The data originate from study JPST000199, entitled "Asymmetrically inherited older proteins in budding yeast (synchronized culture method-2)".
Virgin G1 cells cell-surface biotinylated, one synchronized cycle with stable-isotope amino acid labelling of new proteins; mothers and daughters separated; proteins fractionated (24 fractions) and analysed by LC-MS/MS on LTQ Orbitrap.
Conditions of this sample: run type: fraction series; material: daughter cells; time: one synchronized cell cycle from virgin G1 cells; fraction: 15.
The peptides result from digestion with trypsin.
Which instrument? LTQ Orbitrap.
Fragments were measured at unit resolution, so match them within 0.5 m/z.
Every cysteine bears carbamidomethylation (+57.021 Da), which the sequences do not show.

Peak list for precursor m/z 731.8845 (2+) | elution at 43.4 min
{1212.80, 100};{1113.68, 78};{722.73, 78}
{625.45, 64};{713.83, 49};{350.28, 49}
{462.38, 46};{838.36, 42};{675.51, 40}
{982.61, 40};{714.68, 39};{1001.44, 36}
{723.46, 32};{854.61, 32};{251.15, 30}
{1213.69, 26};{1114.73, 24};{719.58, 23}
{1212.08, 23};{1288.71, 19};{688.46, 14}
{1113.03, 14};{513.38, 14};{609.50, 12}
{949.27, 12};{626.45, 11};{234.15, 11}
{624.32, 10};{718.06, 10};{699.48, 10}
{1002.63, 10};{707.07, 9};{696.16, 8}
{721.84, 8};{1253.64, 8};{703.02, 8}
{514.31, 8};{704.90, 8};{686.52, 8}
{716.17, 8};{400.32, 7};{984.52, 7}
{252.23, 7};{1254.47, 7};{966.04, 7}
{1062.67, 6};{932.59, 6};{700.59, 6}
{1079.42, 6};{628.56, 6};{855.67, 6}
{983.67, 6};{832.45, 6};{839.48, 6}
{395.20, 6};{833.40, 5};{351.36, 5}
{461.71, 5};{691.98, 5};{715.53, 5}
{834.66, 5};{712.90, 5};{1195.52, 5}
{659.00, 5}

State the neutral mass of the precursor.
1461.754 Da, which is the difference m/z − 1.00728 multiplied by 2.

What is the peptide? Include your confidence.
1. IHVMQNDYPALR[Label:13C(6)] - 0.99

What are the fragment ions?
[(462.38, "y4"), (625.45, "y5"), (854.61, "y7"), (982.61, "y8"), (1113.68, "y9"), (1212.80, "y10"), (675.51, "y11^2"), (251.15, "b2"), (350.28, "b3"), (609.50, "b5"), (838.36, "b7"), (1001.44, "b8"), (1195.52, "y10-NH3"), (984.52, "b8-NH3"), (722.73, "precursor-H2O^2"), (351.36, "b3 isotope"), (626.45, "y5 isotope"), (839.48, "b7 isotope"), (855.67, "y7 isotope"), (1002.63, "b8 isotope"), (1114.73, "y9 isotope"), (1213.69, "y10 isotope")]